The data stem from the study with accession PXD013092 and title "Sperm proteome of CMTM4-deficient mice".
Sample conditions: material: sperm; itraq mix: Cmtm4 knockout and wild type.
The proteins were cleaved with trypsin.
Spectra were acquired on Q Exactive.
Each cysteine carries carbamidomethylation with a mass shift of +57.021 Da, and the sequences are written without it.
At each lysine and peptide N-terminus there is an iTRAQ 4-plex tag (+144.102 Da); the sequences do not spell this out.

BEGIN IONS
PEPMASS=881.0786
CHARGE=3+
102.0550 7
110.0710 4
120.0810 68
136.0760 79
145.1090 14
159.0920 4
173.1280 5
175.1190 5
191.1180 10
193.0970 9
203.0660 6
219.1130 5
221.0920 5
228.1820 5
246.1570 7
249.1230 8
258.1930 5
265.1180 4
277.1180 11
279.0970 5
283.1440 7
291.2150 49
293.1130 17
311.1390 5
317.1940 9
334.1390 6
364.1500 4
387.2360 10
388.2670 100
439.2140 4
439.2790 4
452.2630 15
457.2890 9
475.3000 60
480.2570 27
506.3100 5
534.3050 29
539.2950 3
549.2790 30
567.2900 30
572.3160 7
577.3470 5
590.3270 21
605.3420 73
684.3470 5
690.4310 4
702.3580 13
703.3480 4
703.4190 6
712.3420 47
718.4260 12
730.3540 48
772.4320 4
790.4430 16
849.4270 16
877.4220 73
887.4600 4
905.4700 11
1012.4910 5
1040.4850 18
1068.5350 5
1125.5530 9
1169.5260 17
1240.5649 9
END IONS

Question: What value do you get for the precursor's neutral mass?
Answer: From (m/z − 1.00728) × 3 we get 2640.214 Da.

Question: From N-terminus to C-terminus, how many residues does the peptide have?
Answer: Its length is 20 residues.

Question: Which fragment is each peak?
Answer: 291.2150 -> y1 +K; 388.2670 -> y2 +P; 475.3000 -> y3 +S; 590.3270 -> y4 +D; 790.4430 -> y6 +SI; 905.4700 -> y7 +D; 1068.5350 -> y8 +Y; 1125.5530 -> y9 +G; 246.1570 -> b1 +T; 317.1940 -> b2 +A; 480.2570 -> b3 +Y; 567.2900 -> b4 +S; 730.3540 -> b5 +Y; 877.4220 -> b6 +F; 1040.4850 -> b7 +Y; 1169.5260 -> b8 +E; 1240.5649 -> b9 +A; 457.2890 -> y3-18; 572.3160 -> y4-18; 772.4320 -> y6-18; 887.4600 -> y7-18; 549.2790 -> b4-18; 712.3420 -> b5-18; 452.2630 -> a3; 539.2950 -> a4; 702.3580 -> a5; 849.4270 -> a6; 1012.4910 -> a7; 191.1180 -> internal AF-28; 193.0970 -> internal GY-28; 203.0660 -> internal DS; 219.1130 -> internal AF; 221.0920 -> internal GY; 249.1230 -> internal FE-28; 265.1180 -> internal YE-28; 277.1180 -> internal FE; 279.0970 -> internal YD; 283.1440 -> internal YF-28; 293.1130 -> internal YE; 311.1390 -> internal YF; 334.1390 -> internal FEG; 364.1500 -> internal YEA; 102.0550 -> immonium E; 120.0810 -> immonium F; 136.0760 -> immonium Y; 145.1090 -> intact tag

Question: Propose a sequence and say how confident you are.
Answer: TAYSYFYEAFEGYDSIDSPK
Match confidence: 0.99
Lower-ranked matches: none

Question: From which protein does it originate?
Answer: 26S proteasome non-ATPase regulatory subunit 11 (Psmd11, Q8BG32), residues 227 to 246.

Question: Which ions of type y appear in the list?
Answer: y1, y2, y3, y4, y6, y7, y8 and y9.

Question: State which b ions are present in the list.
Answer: b1, b2, b3, b4, b5, b6, b7, b8 and b9.

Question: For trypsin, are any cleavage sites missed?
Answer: None were missed.